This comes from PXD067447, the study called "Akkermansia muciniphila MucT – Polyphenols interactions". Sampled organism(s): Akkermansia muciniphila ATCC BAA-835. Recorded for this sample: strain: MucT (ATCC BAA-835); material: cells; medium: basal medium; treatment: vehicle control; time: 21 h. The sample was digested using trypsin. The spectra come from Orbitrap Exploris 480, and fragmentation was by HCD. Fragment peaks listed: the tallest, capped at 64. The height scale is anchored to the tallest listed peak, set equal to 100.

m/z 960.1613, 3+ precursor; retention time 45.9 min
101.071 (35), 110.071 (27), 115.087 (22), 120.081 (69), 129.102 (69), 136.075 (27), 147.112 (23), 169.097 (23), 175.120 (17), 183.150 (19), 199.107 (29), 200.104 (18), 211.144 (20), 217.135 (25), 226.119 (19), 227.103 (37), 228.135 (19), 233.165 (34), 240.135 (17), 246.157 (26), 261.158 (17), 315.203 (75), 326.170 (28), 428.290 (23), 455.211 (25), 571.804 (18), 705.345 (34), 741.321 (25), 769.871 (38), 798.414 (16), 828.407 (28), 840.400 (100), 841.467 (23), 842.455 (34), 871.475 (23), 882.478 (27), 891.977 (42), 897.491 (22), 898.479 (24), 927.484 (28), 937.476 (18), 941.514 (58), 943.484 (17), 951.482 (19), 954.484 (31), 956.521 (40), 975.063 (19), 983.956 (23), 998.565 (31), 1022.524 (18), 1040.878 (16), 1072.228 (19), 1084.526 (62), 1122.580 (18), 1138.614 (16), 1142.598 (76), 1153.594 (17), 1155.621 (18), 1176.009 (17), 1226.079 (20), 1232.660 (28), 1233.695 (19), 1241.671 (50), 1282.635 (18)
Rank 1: FEAQQHVPFPLDEVVWDYHLLPAK (0.90)
Modified residues: none
Bond coverage: 11 of 23
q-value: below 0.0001
Source protein: Cell division protein FtsA (Amuc_1101, B2UR42)
Protein positions: 84-107
Stretches of unproven order: F1-H6, P8-F9, P10-D12, D17-L20, P22-A23
Peak identities:
Imm-Q: 101.071
Imm-H: 110.071
Imm-F: 120.081
y1-H2O: 129.102
Imm-Y: 136.075
y1: 147.112
y3: 315.203
internal PLD: 326.170
y4: 428.290
internal PLDE: 455.211
y9++: 571.804
b12++: 705.345
b6: 741.321
b13++: 769.871
b7: 840.400
precursor-NH3+++: 954.484
y8: 956.521
b9: 1084.526
y9: 1142.598
b20++: 1226.079
y10: 1241.671
b21++: 1282.635